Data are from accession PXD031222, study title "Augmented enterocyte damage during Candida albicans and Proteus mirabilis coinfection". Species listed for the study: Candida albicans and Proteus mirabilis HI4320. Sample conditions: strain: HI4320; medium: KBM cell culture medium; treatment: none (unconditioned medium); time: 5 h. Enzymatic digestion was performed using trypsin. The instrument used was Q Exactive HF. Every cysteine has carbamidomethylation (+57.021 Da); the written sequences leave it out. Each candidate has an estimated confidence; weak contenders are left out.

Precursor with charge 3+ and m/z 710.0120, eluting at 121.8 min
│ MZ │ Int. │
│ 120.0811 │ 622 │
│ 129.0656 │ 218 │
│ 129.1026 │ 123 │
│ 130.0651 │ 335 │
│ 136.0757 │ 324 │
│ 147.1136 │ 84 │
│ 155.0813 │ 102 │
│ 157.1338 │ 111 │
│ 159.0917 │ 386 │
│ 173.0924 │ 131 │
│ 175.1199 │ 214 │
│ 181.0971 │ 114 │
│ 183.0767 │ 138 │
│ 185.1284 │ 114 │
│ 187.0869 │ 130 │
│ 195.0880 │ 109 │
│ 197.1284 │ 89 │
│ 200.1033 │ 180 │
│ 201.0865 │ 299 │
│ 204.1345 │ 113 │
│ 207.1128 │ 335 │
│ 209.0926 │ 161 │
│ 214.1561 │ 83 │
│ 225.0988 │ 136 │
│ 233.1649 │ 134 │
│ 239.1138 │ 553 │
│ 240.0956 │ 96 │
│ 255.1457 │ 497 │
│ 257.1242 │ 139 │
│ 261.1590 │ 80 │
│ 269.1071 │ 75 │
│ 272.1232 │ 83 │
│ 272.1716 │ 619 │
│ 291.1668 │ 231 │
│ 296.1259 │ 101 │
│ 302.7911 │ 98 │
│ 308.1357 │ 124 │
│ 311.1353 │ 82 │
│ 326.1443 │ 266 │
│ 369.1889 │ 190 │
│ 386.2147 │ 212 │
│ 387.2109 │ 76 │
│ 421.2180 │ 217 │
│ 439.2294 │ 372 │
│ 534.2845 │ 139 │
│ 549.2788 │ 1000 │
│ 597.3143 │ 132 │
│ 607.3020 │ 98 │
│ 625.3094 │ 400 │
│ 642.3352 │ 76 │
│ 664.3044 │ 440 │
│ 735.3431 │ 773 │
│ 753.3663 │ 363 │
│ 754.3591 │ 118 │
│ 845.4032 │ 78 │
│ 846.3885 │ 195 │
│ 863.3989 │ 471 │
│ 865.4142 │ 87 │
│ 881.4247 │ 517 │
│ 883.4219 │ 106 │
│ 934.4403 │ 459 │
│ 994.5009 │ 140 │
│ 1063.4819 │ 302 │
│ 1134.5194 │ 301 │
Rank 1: THSLWQQLAEAQADYNPR (very high)
Mods: none | Elemental formula: C93H138N28O30 | Theoretical neutral mass: 2127.0134 Da | Precursor error: +0.4 ppm | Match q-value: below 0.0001 | Species: Proteus mirabilis | Measured neutral mass: 2127.014 Da | Order not fixed by the main ion series: T1-H2
Fragment matches: 136.0757 imm(Y), 157.1338 int(LA-CO), 159.0917 imm(W), 173.0924 int(AE-CO), 175.1199 y1, 183.0767 int(AE-H2O), 185.1284 int(LA), 200.1033 int(AQ), 201.0865 int(AE), 225.0988 int(HS), 239.1138 b2, 255.1457 y2-NH3, 257.1242 int(QQ), 272.1232 int(AEA), 272.1716 y2, 308.1357 b3-H2O, 326.1443 b3, 369.1889 y3-NH3, 386.2147 y3, 421.2180 b4-H2O, 439.2294 b4, 549.2788 y4, 597.3143 a5, 607.3020 b5-H2O, 625.3094 b5, 664.3044 y5, 735.3431 y6, 753.3663 b6, 845.4032 y14++, 863.3989 y7, 881.4247 b7, 934.4403 y8, 994.5009 b8, 1063.4819 y9, 1134.5194 y10